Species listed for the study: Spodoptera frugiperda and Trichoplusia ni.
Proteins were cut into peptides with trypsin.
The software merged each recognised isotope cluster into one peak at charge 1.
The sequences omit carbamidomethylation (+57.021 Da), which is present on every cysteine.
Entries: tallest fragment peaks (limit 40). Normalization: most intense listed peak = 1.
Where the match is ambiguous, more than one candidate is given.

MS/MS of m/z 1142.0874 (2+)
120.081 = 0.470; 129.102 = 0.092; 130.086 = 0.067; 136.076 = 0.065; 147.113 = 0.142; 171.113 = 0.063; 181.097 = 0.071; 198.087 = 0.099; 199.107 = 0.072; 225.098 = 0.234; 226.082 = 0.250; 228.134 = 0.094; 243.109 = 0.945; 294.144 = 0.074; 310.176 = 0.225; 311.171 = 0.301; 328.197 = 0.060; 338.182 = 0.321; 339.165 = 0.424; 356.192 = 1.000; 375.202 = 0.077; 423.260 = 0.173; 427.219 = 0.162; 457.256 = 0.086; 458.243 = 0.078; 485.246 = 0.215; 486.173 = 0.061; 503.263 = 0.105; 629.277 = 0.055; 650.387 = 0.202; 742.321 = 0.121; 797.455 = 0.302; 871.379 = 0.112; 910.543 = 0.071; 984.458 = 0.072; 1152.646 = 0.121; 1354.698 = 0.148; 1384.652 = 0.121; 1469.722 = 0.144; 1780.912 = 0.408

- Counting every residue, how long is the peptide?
  A total of 20 residues.

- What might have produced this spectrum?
  QNLFPTLDSDNQIFGGILYK 0.99

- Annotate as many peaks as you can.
  b3+ = 356.192 | b2+ = 243.109 | immonium F = 120.081 | b3-NH3+ = 339.165 | y16+ = 1780.912 | b3-H2O+ = 338.182 | y7+ = 797.455 | b2-NH3+ = 226.082 | b2-H2O+ = 225.098 | y2+ = 310.176 | b4-H2O+ = 485.246 | y6+ = 650.387 | y3+ = 423.260 | int PTLD = 427.219 | y12+ = 1354.698 | y13+ = 1469.722 | y1+ = 147.113 | y10+ = 1152.646 | b4+ = 503.263 | int NL = 228.134 | y1-H2O+ = 129.102 | int NLF = 375.202 | int PT = 199.107 | y8+ = 910.543 | int PT-H2O = 181.097 | y1-NH3+ = 130.086 | immonium Y = 136.076 | int GI = 171.113 | a3+ = 328.197 | int PTLDSD = 629.277

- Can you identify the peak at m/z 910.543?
  m/z 910.543: y8+, the last 8 residues (IFGGILYK), charge 1+.

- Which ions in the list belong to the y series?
  y1, y2, y3, y6, y7, y8, y10, y12, y13 and y16.